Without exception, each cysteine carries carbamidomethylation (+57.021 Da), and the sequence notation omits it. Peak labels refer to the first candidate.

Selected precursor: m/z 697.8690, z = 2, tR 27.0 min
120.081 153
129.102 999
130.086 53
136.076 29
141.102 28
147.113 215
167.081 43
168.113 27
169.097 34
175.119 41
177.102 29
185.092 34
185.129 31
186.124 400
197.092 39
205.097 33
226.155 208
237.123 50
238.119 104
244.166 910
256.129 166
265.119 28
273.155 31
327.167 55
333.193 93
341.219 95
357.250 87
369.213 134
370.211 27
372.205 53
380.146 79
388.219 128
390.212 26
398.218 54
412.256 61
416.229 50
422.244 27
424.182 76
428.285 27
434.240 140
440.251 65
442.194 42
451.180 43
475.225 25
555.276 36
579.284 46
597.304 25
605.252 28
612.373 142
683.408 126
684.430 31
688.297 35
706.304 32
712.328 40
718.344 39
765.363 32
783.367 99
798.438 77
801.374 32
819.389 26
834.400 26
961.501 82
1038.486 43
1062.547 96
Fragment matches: 147.113 y1 | 244.166 y2 | 357.250 y3 | 428.285 y4 | 612.373 y6 | 683.408 y7 | 798.438 y8 | 961.501 y9 | 1062.547 y10 | 205.097 b2 | 333.193 b3 | 434.240 b4 | 597.304 b5 | 712.328 b6 | 783.367 b7 | 1038.486 b10 | 129.102 y1-H2O | 130.086 y1-NH3 | 226.155 y2-H2O | 416.229 b4-H2O | 765.363 b7-H2O | 475.225 b9-H2O^2+ | 177.102 a2 | 141.102 int(AP-CO) | 167.081 int(PS-H2O) | 169.097 int(AP) | 185.092 int(PS) | 185.129 int(AL) | 186.124 int(GK) | 237.123 int(TY-CO) | 238.119 int(APS-H2O) | 256.129 int(APS) | 265.119 int(TY) | 327.167 int(APSA) | 369.213 int(PSAL) | 380.146 int(TYD) | 451.180 int(TYDA) | 120.081 F immonium | 136.076 Y immonium
Best hit: FGKTYDAPSALPK
Estimated confidence: high
Monoisotopic mass: 1393.7242 Da
Precursor error: -0.5 ppm
Explained intensity: 82%
Cleavages seen: 10 of 12
Neutral mass: 1393.723 Da

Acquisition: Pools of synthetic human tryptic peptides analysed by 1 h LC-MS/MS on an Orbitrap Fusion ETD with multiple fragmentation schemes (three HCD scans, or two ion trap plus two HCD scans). Recorded for this sample: run type: standard. The technique used to fragment the peptides was HCD. No biological sample was used; the peptides were synthesised.